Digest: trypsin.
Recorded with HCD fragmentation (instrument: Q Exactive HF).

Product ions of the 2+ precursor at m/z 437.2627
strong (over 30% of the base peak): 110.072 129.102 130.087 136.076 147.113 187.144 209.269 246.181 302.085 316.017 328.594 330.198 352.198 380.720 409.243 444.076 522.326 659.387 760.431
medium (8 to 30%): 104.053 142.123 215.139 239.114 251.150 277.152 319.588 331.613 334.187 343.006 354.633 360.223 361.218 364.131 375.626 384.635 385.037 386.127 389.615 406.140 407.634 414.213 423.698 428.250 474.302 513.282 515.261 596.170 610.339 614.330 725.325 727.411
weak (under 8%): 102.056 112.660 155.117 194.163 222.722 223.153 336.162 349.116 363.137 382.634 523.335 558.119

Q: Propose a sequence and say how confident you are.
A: ITHIYVK (confidence 99%)

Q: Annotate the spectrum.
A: 110.072 [immonium H]; 129.102 [y1-H2O+]; 130.087 [y1-NH3+]; 136.076 [immonium Y]; 147.113 [y1+]; 187.144 [a2+]; 215.139 [b2+]; 223.153 [int HI-CO]; 239.114 [int TH]; 246.181 [y2+]; 251.150 [int HI]; 277.152 [int IY]; 330.198 [y5++]; 334.187 [b3-H2O+]; 352.198 [b3+]; 380.720 [y6++]; 409.243 [y3+]; 414.213 [int HIY]; 428.250 [precursor-H2O++]; 513.282 [int HIYV]; 515.261 [int THIY]; 522.326 [y4+]; 610.339 [b5-H2O+]; 659.387 [y5+]; 727.411 [b6+]; 760.431 [y6+]

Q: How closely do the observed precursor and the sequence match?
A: Error in ppm: -1.3 (calculated m/z 437.2633).

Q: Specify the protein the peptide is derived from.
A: Pyruvate carboxylase (BSQ49_07335, A0A3Q8CDK1, Liquorilactobacillus hordei), residues 1117 to 1123.

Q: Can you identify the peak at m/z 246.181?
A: m/z 246.181 is identified as y2+, representing the last 2 residues (VK), charge 1+.

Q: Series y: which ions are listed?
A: y1, y2, y3, y4, y5 and y6.